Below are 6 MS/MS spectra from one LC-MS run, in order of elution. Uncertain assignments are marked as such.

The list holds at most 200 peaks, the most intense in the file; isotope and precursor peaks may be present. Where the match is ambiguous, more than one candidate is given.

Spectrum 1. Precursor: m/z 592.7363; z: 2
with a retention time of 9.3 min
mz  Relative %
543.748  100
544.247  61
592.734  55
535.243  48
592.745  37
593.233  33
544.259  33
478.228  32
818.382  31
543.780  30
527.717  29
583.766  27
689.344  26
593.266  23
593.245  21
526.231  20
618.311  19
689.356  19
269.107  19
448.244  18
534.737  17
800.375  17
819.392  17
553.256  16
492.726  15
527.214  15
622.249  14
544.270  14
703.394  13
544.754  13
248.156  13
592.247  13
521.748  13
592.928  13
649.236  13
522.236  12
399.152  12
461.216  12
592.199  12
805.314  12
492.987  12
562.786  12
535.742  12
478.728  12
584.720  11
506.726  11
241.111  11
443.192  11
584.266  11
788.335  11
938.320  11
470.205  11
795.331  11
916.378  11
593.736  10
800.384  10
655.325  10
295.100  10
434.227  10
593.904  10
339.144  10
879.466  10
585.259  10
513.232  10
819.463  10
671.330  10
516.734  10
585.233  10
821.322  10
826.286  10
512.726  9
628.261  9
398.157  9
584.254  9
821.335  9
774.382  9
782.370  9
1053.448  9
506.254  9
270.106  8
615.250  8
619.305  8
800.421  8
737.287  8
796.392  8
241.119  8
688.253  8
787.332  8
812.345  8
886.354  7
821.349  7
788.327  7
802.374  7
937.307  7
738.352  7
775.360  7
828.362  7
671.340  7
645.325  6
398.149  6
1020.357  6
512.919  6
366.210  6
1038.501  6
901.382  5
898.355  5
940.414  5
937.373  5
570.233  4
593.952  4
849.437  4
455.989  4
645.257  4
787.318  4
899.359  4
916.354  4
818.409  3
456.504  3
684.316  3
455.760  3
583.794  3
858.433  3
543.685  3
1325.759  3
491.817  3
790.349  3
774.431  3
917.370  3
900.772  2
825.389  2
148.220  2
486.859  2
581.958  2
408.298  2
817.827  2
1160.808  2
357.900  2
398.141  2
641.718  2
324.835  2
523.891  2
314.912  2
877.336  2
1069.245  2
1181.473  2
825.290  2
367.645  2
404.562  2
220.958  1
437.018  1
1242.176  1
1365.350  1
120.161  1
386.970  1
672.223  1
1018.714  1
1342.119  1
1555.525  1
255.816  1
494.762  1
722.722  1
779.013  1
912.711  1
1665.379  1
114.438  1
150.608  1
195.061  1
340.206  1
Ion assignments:
241.111: a_2
248.156: y_2
269.107: b_2
398.149: b_3
448.244: y_4
478.228: y_9-H3PO4^2+
478.728: y_9-H3PO4^2+ isotope
527.214: y_9^2+
543.748: precursor-H3PO4^2+
544.247: precursor-H3PO4^2+ isotope
570.233: b_5
592.734: precursor^2+
593.233: precursor^2+ isotope
593.736: precursor^2+ 2nd isotope
615.250: y_5
618.311: y_6-H3PO4
689.344: y_7-H3PO4
787.318: y_7
818.382: y_8-H3PO4
819.392: y_8-H3PO4 isotope
898.355: y_8-H2O
899.359: y_8-H2O isotope
916.378: y_8
937.307: b_8
1020.357: b_9-H2O
Leading candidate: MHEATS[Phospho]AETK
Match confidence: 95%

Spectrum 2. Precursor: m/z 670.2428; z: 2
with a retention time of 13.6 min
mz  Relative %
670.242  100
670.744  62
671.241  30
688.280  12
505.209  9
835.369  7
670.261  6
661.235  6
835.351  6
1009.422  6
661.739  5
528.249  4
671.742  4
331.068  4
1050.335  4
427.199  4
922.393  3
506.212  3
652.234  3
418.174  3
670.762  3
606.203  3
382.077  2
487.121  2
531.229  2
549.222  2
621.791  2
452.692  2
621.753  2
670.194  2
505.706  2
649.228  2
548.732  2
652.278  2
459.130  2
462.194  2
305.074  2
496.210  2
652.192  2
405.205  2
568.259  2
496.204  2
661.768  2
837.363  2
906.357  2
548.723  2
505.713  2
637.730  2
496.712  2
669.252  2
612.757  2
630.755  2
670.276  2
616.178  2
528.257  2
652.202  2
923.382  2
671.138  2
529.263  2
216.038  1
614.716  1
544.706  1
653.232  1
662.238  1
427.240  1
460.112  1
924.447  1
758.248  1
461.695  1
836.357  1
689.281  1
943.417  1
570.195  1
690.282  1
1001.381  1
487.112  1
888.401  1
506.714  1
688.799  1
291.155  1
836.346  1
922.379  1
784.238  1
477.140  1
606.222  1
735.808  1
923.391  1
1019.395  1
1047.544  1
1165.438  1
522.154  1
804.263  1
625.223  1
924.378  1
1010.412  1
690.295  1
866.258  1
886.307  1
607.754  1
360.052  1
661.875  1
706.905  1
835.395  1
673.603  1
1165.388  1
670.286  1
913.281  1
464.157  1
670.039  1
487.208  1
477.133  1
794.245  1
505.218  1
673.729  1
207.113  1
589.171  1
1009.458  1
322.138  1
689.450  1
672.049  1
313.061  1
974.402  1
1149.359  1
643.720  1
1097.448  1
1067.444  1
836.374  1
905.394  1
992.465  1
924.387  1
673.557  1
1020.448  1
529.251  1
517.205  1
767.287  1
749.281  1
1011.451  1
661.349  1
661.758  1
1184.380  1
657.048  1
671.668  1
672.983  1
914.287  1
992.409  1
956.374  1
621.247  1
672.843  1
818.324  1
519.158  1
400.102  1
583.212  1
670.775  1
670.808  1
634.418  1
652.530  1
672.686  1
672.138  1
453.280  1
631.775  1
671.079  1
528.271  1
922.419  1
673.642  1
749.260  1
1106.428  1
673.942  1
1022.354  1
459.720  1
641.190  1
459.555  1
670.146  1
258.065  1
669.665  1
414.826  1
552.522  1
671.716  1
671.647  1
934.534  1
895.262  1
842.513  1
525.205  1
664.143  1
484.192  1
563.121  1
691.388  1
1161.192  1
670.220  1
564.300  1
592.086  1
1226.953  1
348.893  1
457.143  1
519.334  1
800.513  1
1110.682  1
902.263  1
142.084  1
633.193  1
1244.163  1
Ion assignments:
216.038: a_1
313.061: b_2-H2O
322.138: int. SSF
331.068: b_2
418.174: y_6^2+
427.199: y_3
452.692: y_7-H2O^2+
461.695: y_7^2+
487.121: b_4-H2O
496.204: y_8-H2O^2+
505.209: y_8^2+
505.706: y_8^2+ isotope
505.713: y_8^2+ isotope
528.249: y_4
529.251: y_4 isotope
548.732: y_9^2+
621.247: precursor-H3PO4^2+
652.202: b_5
661.235: precursor-H2O^2+
661.739: precursor-H2O^2+ isotope
670.242: precursor^2+
688.280: y_5
689.281: y_5 isotope
818.324: y_6-NH3
835.351: y_6
895.262: b_7-H2O
913.281: b_7
914.287: b_7 isotope
922.379: y_7
1009.422: y_8
1050.335: b_8
1165.388: b_9
Leading candidate: Y[Phospho]SSSFC[Carbamidomethyl]THDR
Match confidence: 99%

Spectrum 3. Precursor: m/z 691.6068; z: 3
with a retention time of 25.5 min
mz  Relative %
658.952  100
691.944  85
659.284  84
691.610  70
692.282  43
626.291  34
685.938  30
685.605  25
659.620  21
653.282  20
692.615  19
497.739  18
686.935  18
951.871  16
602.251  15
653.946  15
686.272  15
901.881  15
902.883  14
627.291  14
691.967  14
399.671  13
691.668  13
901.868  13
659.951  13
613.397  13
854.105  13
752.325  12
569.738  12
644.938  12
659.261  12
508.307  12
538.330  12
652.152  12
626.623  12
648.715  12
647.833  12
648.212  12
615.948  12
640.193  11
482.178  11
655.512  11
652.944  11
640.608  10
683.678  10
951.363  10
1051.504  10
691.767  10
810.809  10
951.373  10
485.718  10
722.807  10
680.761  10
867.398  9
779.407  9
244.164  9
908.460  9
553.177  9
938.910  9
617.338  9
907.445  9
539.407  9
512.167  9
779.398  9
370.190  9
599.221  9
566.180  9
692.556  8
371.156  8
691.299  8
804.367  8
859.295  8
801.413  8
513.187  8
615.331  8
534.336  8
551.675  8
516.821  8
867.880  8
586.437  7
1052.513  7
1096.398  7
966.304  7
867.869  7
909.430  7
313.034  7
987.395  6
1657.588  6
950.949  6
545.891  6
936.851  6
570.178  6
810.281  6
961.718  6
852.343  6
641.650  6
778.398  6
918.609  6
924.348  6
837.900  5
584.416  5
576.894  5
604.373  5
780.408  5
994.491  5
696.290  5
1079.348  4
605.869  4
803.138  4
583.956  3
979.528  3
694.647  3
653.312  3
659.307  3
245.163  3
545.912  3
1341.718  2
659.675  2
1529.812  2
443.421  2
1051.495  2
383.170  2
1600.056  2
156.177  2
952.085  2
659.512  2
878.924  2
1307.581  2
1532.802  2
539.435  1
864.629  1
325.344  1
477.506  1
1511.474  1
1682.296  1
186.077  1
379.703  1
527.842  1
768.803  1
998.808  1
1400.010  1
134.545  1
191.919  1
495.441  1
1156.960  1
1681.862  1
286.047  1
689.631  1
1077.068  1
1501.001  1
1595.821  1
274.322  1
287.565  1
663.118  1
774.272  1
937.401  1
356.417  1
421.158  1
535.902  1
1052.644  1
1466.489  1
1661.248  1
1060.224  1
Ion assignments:
244.164: y_2
371.156: b_4-H3PO4
497.739: y_8^2+
570.178: b_5
599.221: b_11-H3PO4^2+
615.331: y_5
648.212: b_11^2+
648.715: b_11^2+ isotope
658.952: precursor-H3PO4^3+
659.284: precursor-H3PO4^3+ isotope
659.620: precursor-H3PO4^3+ 2nd isotope
659.951: precursor-H3PO4^3+ 3rd isotope
680.761: b_12-H3PO4^2+
685.605: precursor-H2O^3+
685.938: precursor-H2O^3+ isotope
686.272: precursor-H2O^3+ 2nd isotope
691.610: precursor^3+
691.944: precursor^3+ isotope
692.282: precursor^3+ 2nd isotope
692.615: precursor^3+ 3rd isotope
752.325: y_12^2+
778.398: y_6
901.881: y_15-H3PO4^2+
907.445: y_7
924.348: b_8-H3PO4
937.401: y_16-H3PO4^2+
994.491: y_8
1051.504: y_9
1052.513: y_9 isotope
1079.348: b_9
Leading candidate: TAS[Phospho]ETRS[Phospho]EGSEYEEIPK
Match confidence: 75%
Other possibilities: TASET[Phospho]RS[Phospho]EGSEYEEIPK (10%); TAS[Phospho]ET[Phospho]RSEGSEYEEIPK (5%)
These differ only in where the modification sits.

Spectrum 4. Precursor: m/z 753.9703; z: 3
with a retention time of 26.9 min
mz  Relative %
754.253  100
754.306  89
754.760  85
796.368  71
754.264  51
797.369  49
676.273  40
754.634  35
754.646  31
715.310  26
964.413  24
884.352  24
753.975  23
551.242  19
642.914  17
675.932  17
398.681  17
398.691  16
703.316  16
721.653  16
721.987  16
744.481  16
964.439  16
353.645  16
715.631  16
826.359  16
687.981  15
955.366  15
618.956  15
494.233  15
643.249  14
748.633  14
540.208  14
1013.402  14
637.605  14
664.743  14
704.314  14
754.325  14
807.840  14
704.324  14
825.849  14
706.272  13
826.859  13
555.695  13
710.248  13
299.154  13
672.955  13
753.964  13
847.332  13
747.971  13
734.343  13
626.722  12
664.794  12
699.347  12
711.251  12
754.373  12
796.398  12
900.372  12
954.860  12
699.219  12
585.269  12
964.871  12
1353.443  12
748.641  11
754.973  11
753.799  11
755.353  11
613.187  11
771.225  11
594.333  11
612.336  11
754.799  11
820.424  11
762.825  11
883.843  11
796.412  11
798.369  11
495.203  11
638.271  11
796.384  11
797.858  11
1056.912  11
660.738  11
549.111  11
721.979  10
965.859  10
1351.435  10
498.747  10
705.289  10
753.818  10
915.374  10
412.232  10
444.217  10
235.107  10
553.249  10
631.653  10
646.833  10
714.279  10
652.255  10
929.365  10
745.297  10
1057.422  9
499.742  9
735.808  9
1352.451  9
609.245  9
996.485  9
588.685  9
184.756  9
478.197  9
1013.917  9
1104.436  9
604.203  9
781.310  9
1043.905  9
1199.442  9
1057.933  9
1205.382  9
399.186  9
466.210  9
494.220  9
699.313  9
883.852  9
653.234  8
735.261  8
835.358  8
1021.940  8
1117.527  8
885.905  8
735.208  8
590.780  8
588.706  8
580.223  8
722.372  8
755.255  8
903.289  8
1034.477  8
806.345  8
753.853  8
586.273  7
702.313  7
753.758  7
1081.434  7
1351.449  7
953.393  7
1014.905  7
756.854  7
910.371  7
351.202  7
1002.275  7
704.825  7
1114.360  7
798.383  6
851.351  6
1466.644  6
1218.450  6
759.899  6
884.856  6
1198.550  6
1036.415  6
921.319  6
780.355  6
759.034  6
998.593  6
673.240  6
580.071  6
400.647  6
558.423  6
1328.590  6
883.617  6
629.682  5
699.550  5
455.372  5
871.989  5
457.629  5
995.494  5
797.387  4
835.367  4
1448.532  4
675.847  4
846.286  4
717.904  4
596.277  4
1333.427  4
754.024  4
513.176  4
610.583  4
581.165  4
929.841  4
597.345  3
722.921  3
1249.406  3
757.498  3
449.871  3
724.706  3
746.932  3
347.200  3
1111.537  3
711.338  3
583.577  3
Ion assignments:
235.107: b_2
398.691: y_7^2+
498.747: y_9^2+
585.269: y_5
586.273: y_5 isotope
590.780: y_11-H3PO4^2+
638.271: b_6
642.914: y_17^3+
643.249: y_17^3+ isotope
675.932: y_18^3+
676.273: y_18^3+ isotope
699.313: y_6
747.971: precursor-H2O^3+
753.975: precursor^3+
762.825: y_14-H3PO4^2+
796.368: y_7
806.345: y_15-H3PO4^2+
883.852: y_16^2+
954.860: y_17-H2O^2+
955.366: y_17-NH3^2+
964.413: y_18-H3PO4^2+
996.485: y_9
1013.402: y_18^2+
1056.912: y_19^2+
1057.422: y_19^2+ isotope
1057.933: y_19^2+ 2nd isotope
1333.427: b_12-H2O
1351.435: b_12
Leading candidate: FSVC[Carbamidomethyl]GSSQES[Phospho]DSLPNSAHDR
Match confidence: 50%
Other possibilities: FSVC[Carbamidomethyl]GSS[Phospho]QESDSLPNSAHDR (25%); FSVC[Carbamidomethyl]GS[Phospho]SQESDSLPNSAHDR (10%)
These differ only in where the modification sits.

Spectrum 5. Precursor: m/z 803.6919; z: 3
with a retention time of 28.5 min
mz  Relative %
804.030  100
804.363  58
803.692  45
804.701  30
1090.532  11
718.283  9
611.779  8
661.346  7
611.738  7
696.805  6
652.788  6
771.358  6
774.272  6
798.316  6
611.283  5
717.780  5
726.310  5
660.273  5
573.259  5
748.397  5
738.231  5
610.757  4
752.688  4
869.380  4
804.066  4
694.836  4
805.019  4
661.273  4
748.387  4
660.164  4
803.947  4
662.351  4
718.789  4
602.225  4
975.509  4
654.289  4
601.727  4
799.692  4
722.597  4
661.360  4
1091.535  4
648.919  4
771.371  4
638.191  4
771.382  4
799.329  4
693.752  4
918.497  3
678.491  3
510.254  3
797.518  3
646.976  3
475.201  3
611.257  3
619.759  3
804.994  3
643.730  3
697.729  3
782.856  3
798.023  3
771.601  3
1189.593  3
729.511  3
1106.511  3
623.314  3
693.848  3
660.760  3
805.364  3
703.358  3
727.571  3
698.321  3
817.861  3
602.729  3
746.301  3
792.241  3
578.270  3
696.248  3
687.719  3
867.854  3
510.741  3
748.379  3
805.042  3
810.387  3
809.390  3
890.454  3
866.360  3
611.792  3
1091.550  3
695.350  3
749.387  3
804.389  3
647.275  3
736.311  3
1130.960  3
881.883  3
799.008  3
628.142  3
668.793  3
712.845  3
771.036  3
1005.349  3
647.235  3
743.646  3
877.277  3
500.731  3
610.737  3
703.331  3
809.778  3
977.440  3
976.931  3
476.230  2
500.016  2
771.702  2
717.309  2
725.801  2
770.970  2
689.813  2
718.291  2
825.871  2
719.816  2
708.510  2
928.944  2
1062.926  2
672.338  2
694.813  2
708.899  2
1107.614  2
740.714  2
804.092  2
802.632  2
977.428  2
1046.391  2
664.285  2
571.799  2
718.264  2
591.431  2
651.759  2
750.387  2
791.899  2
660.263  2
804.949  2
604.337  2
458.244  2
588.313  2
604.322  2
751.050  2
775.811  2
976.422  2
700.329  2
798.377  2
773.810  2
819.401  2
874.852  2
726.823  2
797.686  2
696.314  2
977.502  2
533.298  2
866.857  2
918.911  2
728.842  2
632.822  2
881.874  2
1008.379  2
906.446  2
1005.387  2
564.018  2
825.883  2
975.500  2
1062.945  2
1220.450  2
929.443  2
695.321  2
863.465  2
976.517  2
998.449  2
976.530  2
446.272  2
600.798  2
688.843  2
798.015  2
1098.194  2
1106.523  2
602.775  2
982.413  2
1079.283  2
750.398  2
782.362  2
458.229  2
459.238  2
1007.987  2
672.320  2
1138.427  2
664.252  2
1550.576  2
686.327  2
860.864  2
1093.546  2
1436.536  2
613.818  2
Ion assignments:
446.272: y_4
533.298: y_5
601.727: b_11-H2O^2+
602.225: b_11-NH3^2+
602.729: b_11-NH3^2+ isotope
604.337: y_6
610.737: b_11^2+
611.283: b_12-H3PO4^2+
651.759: b_12-NH3^2+
660.273: b_12^2+
661.346: y_7
662.351: y_7 isotope
668.793: b_13-H3PO4^2+
693.848: y_15-H3PO4^2+
717.780: b_13^2+
718.283: b_13^2+ isotope
718.789: b_13^2+ 2nd isotope
725.801: b_15-H3PO4^2+
746.301: b_14^2+
748.387: y_8
749.387: y_8 isotope
750.387: y_8 2nd isotope
771.036: precursor-H3PO4^3+
771.371: precursor-H3PO4^3+ isotope
771.702: precursor-H3PO4^3+ 2nd isotope
782.362: b_16-H3PO4^2+
797.686: precursor-H2O^3+
798.015: precursor-H2O^3+ isotope
798.023: precursor-H2O^3+ isotope
803.692: precursor^3+
804.030: precursor^3+ isotope
804.363: precursor^3+ 2nd isotope
804.701: precursor^3+ 3rd isotope
810.387: b_8
825.871: b_17-H3PO4^2+
866.360: b_17-NH3^2+
866.857: b_17-NH3^2+ isotope
874.852: b_17^2+
918.497: y_10
975.509: y_11
976.422: y_20-H2O^2+
976.517: y_11 isotope
976.931: y_20-H2O^2+ isotope
977.428: y_20-H2O^2+ 2nd isotope
977.440: y_20-H2O^2+ 2nd isotope
982.413: b_20^2+
1090.532: y_12
1091.535: y_12 isotope
1189.593: y_13
1220.450: b_11
Leading candidate: REGPGSEPDS[Phospho]QVDGGLSGASLGEK
Match confidence: 60%
Other possibilities: REGPGS[Phospho]EPDSQVDGGLSGASLGEK (25%)
These differ only in where the modification sits.

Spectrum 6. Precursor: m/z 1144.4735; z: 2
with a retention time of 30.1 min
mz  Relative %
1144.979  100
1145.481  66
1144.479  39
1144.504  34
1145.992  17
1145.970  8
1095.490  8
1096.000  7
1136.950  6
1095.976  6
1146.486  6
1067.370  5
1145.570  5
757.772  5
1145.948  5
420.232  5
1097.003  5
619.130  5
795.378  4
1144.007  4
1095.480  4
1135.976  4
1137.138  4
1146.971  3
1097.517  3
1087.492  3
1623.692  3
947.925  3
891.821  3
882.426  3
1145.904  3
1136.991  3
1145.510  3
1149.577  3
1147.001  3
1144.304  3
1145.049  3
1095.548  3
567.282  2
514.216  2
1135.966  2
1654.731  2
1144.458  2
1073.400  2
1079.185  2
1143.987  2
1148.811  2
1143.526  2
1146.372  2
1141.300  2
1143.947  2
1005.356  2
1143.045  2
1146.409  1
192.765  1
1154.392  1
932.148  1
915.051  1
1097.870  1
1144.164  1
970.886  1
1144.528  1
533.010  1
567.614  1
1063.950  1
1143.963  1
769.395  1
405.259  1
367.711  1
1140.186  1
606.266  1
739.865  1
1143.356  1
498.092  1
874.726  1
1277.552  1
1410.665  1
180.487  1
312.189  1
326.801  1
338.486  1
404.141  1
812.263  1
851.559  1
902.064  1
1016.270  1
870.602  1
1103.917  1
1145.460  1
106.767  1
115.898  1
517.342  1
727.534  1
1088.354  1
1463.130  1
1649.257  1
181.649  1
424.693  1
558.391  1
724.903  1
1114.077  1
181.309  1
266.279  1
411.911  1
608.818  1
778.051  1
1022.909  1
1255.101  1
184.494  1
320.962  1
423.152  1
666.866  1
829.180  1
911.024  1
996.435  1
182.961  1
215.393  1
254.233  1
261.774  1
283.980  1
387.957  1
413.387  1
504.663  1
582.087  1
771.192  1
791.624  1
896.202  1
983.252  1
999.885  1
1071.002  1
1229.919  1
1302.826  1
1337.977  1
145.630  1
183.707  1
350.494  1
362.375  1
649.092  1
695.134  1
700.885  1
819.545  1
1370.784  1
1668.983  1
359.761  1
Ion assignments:
567.282: y_4
795.378: y_6
882.426: y_7
1073.400: b_10-H2O
1095.490: precursor-H3PO4^2+
1096.000: precursor-H3PO4^2+ isotope
1135.966: precursor-NH3^2+
1144.479: precursor^2+
1144.979: precursor^2+ isotope
1145.481: precursor^2+ 2nd isotope
1623.692: b_16-H3PO4
Leading candidate: RTGS[Phospho]NIS[Phospho]GASSDISLDEQYK
Match confidence: 15%
Other possibilities: RTGSNIS[Phospho]GAS[Phospho]SDISLDEQYK (10%); RTGSNIS[Phospho]GASS[Phospho]DISLDEQYK (10%); RTGSNISGAS[Phospho]S[Phospho]DISLDEQYK (5%)
These differ only in where the modification sits.

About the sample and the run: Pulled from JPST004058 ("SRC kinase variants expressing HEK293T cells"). The biological material was derived from Homo sapiens. Experimental condition: strain: HEK293T; material: cell lysate; extract: TiO2 phosphopeptide enrichment. The proteins underwent trypsin digestion.